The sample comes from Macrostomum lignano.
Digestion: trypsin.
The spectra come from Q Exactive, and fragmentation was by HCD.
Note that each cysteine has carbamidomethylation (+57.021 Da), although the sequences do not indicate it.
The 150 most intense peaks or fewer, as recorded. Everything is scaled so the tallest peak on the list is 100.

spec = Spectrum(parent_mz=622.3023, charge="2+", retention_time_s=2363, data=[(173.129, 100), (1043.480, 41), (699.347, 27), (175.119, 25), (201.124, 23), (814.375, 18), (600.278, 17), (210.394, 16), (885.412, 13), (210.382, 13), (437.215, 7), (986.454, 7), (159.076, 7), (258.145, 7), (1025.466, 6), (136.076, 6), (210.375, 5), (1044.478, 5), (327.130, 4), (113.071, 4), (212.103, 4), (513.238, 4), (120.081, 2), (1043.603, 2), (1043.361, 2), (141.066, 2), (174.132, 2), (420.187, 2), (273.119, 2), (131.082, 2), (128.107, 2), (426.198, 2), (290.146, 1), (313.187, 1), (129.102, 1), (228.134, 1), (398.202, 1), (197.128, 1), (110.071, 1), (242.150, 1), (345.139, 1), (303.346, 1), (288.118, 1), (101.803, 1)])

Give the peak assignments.
175.12 y1 | 290.15 y2 | 437.22 y3 | 600.28 y4 | 699.35 y5 | 814.38 y6 | 885.41 y7 | 986.45 y8 | 1043.48 y9 | 201.12 b2 | 258.15 b3 | 273.12 y2-17 | 420.19 y3-17 | 1025.47 y9-18 | 513.24 y9-18(2+) | 173.13 a2 | 131.08 int GT-28 | 141.07 int GT-18 | 159.08 int GT | 288.12 int TAD | 345.14 int GTAD | 120.08 imm(F) | 136.08 imm(Y) | 174.13 a2+i | 1044.48 y9+i

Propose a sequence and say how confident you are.
* SLGTADVYFDR, probability 99%

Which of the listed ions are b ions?
b2 and b3.

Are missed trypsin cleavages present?
None.